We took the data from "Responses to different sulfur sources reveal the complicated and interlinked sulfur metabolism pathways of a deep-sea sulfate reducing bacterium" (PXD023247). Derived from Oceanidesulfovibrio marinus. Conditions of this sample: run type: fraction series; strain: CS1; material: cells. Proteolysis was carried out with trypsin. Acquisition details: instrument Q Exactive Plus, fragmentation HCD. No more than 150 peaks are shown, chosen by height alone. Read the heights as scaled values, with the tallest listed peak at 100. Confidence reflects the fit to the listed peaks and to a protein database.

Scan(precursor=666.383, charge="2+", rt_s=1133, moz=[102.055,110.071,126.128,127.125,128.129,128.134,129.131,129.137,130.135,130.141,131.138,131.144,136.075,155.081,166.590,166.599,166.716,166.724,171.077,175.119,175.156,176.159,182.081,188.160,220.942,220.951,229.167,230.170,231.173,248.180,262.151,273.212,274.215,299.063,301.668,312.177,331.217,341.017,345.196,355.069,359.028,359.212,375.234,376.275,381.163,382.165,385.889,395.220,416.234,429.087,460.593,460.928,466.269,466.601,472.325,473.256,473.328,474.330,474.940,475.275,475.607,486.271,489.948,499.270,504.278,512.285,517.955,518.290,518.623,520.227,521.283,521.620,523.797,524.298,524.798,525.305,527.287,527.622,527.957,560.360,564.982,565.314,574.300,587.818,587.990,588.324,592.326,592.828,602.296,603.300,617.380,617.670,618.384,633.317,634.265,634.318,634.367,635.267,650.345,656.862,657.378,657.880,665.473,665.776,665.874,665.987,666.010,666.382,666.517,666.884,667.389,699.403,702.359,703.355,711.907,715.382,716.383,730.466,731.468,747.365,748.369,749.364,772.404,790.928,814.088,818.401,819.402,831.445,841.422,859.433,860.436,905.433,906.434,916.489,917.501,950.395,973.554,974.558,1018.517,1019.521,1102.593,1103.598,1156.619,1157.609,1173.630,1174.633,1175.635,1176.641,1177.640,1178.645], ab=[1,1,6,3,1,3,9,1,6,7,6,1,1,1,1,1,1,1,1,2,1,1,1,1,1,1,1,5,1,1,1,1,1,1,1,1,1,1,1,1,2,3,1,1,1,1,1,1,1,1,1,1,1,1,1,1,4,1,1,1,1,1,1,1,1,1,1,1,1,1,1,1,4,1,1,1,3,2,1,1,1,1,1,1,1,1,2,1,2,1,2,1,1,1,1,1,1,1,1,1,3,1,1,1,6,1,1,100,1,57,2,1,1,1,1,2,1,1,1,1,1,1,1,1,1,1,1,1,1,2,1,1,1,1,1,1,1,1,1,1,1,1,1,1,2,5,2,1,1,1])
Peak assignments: 376.275 is y1 +K[TMT6plex] | 473.328 is y2 +P | 560.360 is y3 +S | 617.380 is y4 +G | 730.466 is y5 +L | 973.554 is y8 +GGE | 359.212 is b1 +[TMT6plex]-E | 416.234 is b2 +G | 473.256 is b3 +G | 602.296 is b4 +E | 715.382 is b5 +L | 772.404 is b6 +G | 859.433 is b7 +S | 841.422 is b7-H2O | 331.217 is a1 | 574.300 is a4 | 831.445 is a7 | 657.378 is p-H2O²⁺ | 666.382 is p²⁺ | 102.055 is E immonium | 230.170 is tag ion | 126.128 is tag reporter | 127.125 is tag reporter | 128.129 is tag reporter | 128.134 is tag reporter | 129.131 is tag reporter | 129.137 is tag reporter | 130.135 is tag reporter | 130.141 is tag reporter | 131.138 is tag reporter | 131.144 is tag reporter | 231.173 is tag ion M+1 | 474.330 is y2 M+1 | 603.300 is b4 M+1 | 618.384 is y4 M+1 | 657.880 is p-H2O²⁺ M+1 | 666.884 is p²⁺ M+1 | 667.389 is p²⁺ M+2 | 716.383 is b5 M+1 | 731.468 is y5 M+1 | 860.436 is b7 M+1 | 974.558 is y8 M+1
Assignment: [TMT6plex]-EGGELGSPK[TMT6plex], 99%
PTMs: a TMT 6/10/11-plex tag on the N-terminus and a TMT 6/10/11-plex tag on K9 | Explained intensity: 73% | Cleavages seen: 8 of 8 | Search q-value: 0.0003 | Order not fixed by the main ion series: none